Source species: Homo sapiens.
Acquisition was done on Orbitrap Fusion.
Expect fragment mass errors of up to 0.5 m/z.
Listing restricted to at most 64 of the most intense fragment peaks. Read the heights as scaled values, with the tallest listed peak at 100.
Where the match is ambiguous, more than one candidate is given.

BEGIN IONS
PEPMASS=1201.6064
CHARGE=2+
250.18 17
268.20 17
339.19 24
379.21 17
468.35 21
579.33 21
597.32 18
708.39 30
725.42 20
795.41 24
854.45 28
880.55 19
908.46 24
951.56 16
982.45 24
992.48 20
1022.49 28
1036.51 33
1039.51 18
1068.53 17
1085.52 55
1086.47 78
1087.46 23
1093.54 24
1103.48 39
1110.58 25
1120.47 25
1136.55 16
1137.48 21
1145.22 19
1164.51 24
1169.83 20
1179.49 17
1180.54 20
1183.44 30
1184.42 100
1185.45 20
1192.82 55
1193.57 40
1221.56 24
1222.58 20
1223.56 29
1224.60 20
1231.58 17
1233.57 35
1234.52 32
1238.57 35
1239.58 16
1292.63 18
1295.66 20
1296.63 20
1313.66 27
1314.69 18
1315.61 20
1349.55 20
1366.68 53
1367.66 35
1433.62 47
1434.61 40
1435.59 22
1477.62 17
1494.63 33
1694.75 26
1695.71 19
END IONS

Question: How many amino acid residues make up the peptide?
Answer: 20 residues in total.

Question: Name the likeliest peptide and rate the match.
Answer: LK(+8)EAEESLQQQQQEQEEALK(+8), near certain

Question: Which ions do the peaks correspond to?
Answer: b2+ 250.18, y2+ 268.20, y3+ 339.19, b3+ 379.21, y4+ 468.35, b5+ 579.33, y5+ 597.32, b6+ 708.39, y6+ 725.42, b7+ 795.41, y7+ 854.45, a8+ 880.55, b8+ 908.46, y8+ 982.45, b9+ 1036.51, y9-NH3+ 1093.54, y9+ 1110.58, y19++ 1145.22, b10+ 1164.51, parent-H2O++ 1192.82, parent-NH3++ 1193.57, y10-NH3+ 1221.56, y10-NH3+ 13C 1222.58, y10+ 1238.57, y10+ 13C 1239.58, b11+ 1292.63, y11+ 1366.68, y11+ 13C 1367.66, y12+ 1494.63, y14+ 1694.75, y14+ 13C 1695.71

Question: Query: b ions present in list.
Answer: b2, b3, b5, b6, b7, b8, b9, b10 and b11.

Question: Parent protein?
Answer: GRIP1-associated protein 1 (GRIPAP1, Q4V328), residues 529 to 548.

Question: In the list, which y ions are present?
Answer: y2, y3, y4, y5, y6, y7, y8, y9, y10, y11, y12, y14 and y19.

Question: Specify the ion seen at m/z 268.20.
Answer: Peak m/z 268.20 -> y2+: the last 2 residues (LK), charge 1+.